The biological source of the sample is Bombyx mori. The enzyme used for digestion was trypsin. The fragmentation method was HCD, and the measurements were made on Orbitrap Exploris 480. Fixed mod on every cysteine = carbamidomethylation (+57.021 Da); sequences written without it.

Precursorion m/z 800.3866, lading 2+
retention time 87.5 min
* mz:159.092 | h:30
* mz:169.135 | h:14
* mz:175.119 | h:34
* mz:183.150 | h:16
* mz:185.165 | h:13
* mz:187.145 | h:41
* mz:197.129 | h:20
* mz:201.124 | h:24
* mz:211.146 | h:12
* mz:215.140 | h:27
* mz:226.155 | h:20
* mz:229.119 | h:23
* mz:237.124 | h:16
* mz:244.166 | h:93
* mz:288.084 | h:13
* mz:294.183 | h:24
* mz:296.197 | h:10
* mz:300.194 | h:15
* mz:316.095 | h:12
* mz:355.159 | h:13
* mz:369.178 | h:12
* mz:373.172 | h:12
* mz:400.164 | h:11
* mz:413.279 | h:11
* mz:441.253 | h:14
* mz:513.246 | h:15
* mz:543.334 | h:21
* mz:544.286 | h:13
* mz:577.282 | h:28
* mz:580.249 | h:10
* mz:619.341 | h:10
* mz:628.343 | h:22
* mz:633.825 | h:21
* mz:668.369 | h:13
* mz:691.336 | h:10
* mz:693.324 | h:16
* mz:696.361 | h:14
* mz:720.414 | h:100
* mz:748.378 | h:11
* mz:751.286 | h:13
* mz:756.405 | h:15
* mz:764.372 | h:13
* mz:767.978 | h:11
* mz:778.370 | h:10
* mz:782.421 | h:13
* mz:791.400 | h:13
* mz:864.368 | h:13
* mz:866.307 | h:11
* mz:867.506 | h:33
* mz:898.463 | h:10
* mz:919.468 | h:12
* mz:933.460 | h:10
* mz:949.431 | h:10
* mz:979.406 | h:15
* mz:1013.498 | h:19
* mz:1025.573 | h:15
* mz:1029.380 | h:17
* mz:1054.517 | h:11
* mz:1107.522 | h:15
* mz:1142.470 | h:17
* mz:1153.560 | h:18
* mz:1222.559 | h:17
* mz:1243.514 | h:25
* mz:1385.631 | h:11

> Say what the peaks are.
244.166 is y2, 619.341 is y5, 756.405 is y6, 919.468 is y7, 1107.522 is y9, 1222.559 is y10, 1385.631 is y11, 693.324 is y11++, 215.140 is b2, 1243.514 is b10, 226.155 is y2-H2O, 197.129 is b2-H2O, 187.145 is a2, 400.164 is int HFD, 513.246 is int HFDI

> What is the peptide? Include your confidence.
LTYDGMYHFDIPK (prob. 90%)

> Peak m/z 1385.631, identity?
At m/z 1385.631 the ion is y11, which denotes the last 11 residues (YDGMYHFDIPK), charge 1+.